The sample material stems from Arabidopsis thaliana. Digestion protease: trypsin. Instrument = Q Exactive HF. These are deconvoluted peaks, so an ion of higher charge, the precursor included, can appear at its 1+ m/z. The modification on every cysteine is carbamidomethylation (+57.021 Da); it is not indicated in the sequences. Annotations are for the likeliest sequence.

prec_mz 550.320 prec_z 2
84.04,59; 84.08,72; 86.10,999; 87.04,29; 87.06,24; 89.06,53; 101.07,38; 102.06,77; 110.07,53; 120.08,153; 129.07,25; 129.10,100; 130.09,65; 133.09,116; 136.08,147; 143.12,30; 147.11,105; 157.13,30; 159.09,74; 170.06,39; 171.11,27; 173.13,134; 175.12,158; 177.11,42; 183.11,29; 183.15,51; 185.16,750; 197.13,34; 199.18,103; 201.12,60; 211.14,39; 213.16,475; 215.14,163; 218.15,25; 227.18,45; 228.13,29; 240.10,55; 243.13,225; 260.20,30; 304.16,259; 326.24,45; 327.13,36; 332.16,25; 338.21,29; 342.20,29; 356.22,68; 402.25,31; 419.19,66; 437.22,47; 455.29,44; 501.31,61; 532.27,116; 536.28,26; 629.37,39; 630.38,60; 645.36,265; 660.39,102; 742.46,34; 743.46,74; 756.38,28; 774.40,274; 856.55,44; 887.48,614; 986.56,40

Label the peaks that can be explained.
y1 +R (175.12) | y2 +E (304.16) | y3 +D (419.19) | y4 +I (532.27) | y5 +L (645.36) | y6 +E (774.40) | y7 +L (887.48) | y8 +V (986.56) | b2 +LV (213.16) | b3 +L (326.24) | b4 +E (455.29) | y6-H2O (756.38) | a2 (185.16) | int. LI-CO (199.18) | int. LE-CO (215.14) | int. LI (227.18) | int. LE (243.13) | int. LEL-H2O (338.21) | int. VLE (342.20) | int. LEL (356.22) | imm E-H2O (84.04) | imm L/I (86.10) | imm E (102.06)

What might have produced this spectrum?
LVLELIDER
How sure: 0.99
Could also be: none found

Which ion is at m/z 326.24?
The peak at m/z 326.24 belongs to b3, i.e. the first 3 residues (LVL), charge 1+.

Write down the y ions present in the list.
y1, y2, y3, y4, y5, y6, y7 and y8.